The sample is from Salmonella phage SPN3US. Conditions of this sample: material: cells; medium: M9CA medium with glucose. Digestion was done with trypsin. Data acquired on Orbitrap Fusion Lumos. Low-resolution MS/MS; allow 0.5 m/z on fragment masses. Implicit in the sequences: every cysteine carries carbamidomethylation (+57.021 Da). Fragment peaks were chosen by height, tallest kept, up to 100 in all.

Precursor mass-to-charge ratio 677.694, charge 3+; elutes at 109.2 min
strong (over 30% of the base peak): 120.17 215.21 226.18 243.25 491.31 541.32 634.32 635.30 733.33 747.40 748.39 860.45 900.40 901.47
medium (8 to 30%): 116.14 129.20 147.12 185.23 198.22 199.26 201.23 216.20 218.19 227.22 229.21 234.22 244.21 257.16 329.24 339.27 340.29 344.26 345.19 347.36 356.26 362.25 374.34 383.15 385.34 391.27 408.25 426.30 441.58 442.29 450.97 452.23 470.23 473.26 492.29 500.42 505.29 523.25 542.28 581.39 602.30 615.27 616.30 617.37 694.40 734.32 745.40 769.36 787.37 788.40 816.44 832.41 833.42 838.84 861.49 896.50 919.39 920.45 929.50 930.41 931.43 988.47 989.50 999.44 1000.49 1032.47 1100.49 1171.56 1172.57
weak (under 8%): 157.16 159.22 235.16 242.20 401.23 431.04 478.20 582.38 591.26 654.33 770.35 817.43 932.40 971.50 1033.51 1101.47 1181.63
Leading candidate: LELPQLSDFGALLE(me)EQSK
Certainty: strong
Lower-ranked matches: LELPQLSDFGALLEE(me)QSK [very weak]
Molecular formula: C91H147N21O31; Calculated monoisotopic mass: 2030.0572 Da; Backbone bonds with an ion: 14 of 17; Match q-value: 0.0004; Measured neutral mass: 2030.060 Da; Order not fixed by the main ion series: L1-E2, P4-Q5, S7-D8
Annotated peaks under the best match:
y1: 147.12
y2: 234.22
y3: 362.25
y4: 491.31
y5: 634.32
y6: 747.40
y6++: 374.34
y7: 860.45
y7++: 431.04
y8: 931.43
y9: 988.47
b2: 243.25
b3: 356.26
b5: 581.39
b6: 694.40
b8: 896.50
b10: 1100.49
b11: 1171.56
y3-H2O: 344.26
y3-NH3: 345.19
y4-H2O: 473.26
y5-H2O: 616.30
y9-NH3: 971.50
a2: 215.21
imm. F: 120.17
y4 isotope: 492.29
b5 isotope: 582.38
y5 isotope: 635.30
y6 isotope: 748.39
y7 isotope: 861.49
y8 isotope: 932.40
y9 isotope: 989.50
b10 isotope: 1101.47
b11 isotope: 1172.57